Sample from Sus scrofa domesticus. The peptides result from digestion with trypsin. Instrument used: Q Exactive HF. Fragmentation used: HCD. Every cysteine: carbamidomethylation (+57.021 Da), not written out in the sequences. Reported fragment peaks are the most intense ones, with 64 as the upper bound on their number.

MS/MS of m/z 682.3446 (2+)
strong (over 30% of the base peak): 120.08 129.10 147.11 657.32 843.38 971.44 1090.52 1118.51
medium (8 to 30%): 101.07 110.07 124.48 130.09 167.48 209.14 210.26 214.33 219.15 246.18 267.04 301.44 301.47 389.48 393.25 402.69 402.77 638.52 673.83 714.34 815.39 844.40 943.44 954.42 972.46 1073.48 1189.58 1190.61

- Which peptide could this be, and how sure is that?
  RLEEEGEQFVK (0.99)

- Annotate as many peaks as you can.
  101.07 → imm(Q)
120.08 → imm(F)
129.10 → y1-H2O
130.09 → y1-NH3
147.11 → y1
246.18 → y2
393.25 → y3
657.32 → b5
673.83 → parent-NH3^2
714.34 → b6
815.39 → a7
843.38 → b7
954.42 → b8-NH3
971.44 → b8
1090.52 → a9
1118.51 → b9
1189.58 → y10-H2O

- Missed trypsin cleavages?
  The missed-cleavage count is 1, with no cut after R1.

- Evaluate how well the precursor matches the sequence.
  Calculation gives m/z 682.3462, hence an error of -2.4 ppm.

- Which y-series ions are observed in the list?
  y1, y2 and y3.